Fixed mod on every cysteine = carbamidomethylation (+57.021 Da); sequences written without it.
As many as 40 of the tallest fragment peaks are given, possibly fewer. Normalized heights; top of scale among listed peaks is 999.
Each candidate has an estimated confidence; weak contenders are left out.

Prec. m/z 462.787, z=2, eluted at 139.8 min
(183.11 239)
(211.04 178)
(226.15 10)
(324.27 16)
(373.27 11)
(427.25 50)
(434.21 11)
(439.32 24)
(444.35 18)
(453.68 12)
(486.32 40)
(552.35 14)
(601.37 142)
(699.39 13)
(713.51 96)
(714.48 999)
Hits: not identified

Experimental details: Species: Staphylococcus aureus subsp. aureus str. Newman. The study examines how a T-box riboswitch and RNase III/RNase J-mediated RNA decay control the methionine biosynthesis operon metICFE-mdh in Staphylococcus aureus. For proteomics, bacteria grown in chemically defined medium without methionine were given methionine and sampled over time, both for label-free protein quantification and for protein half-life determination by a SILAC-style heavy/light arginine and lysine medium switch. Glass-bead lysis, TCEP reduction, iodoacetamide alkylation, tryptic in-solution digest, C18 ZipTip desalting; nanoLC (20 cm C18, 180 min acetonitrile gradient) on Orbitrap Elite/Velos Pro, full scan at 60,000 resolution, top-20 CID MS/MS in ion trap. The enzyme used for digestion was trypsin. Peptides were fragmented with CID. Fragment masses are of low resolution, good to about 0.5 m/z.